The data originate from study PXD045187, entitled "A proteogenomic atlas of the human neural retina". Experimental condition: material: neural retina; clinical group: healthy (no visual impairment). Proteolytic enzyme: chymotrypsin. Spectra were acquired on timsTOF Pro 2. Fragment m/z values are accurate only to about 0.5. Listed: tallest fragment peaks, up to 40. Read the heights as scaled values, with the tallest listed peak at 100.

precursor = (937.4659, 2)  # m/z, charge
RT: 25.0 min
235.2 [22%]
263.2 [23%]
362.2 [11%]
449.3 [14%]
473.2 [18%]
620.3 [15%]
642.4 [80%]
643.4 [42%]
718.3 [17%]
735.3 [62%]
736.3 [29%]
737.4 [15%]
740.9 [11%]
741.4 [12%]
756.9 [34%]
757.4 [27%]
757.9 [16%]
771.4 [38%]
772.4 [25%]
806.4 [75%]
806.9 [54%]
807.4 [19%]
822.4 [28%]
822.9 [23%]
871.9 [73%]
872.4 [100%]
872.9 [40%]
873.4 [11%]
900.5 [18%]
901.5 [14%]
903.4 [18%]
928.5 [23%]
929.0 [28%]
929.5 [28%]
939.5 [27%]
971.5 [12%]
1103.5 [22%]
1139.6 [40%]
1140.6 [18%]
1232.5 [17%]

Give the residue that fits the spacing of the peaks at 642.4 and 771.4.
With a residue mass of 129.0, glutamate (E) matches the gap of 129.0.

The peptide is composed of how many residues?
The peptide has 18 residues.

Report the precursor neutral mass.
Mass (neutral) 1872.917 Da, computed as (m/z − 1.00728) × 2.

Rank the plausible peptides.
YVVSGNDPAAEEPSRAVL, probability 99%

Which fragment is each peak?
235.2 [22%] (a2)
263.2 [23%] (b2)
362.2 [11%] (b3)
449.3 [14%] (b4)
473.2 [18%] (?)
620.3 [15%] (b6)
642.4 [80%] (y6)
643.4 [42%] (y6 M+1)
718.3 [17%] (b7-NH3)
735.3 [62%] (b7)
736.3 [29%] (b7 M+1)
737.4 [15%] (?)
740.9 [11%] (?)
741.4 [12%] (?)
756.9 [34%] (y15²⁺)
757.4 [27%] (?)
757.9 [16%] (?)
771.4 [38%] (y7)
772.4 [25%] (y7 M+1)
806.4 [75%] (y16²⁺)
806.9 [54%] (?)
807.4 [19%] (?)
822.4 [28%] (b16²⁺)
822.9 [23%] (?)
871.9 [73%] (b17²⁺)
872.4 [100%] (?)
872.9 [40%] (?)
873.4 [11%] (?)
900.5 [18%] (y8)
901.5 [14%] (?)
903.4 [18%] (b9)
928.5 [23%] (prec-H2O²⁺)
929.0 [28%] (?)
929.5 [28%] (?)
939.5 [27%] (?)
971.5 [12%] (y9)
1103.5 [22%] (b11)
1139.6 [40%] (y11)
1140.6 [18%] (y11 M+1)
1232.5 [17%] (b12)

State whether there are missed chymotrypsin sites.
The missed-cleavage count is 1, with no cut after Y1.

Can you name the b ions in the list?
b2, b3, b4, b6, b7, b9, b11, b12, b16 and b17.

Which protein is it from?
Microtubule-associated protein 1B (MAP1B, P46821), residues 2385 to 2402.